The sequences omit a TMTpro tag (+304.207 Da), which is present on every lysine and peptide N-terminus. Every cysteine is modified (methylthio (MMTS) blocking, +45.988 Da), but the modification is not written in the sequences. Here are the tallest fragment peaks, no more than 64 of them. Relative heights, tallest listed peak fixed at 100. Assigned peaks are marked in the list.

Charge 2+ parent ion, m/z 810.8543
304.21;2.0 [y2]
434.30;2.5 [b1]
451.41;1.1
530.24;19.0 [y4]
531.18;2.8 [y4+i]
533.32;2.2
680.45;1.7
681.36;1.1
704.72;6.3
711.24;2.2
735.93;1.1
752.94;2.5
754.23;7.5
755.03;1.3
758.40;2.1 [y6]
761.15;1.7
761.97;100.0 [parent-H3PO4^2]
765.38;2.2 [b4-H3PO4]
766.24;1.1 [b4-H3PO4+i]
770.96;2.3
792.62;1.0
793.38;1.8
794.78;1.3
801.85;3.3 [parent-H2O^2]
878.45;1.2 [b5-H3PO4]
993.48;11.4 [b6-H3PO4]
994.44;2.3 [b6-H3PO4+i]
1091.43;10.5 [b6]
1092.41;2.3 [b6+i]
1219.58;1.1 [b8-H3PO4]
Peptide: ECLS(ph)LDPEER
Probability: 95%
Mods: phosphorylation on S4
Formula: C57[13C]7H107N14[15N]2O26PS2
Calculated mass: 1619.6897 Da
Intensity explained: 82%
From protein: Nuclear receptor coactivator 7 (NCOA7, Q8NI08)
Protein positions: 438-447
Residues the ladder does not order: C2-S4, L5-D6, P7-E8, E9-R10

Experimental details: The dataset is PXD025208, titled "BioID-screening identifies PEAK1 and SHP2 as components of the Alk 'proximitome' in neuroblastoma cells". Sample: Homo sapiens. Cleavage enzyme: trypsin. Spectra were acquired by CID fragmentation; the instrument was Orbitrap Fusion Lumos. Low-resolution MS/MS; allow 0.5 m/z on fragment masses.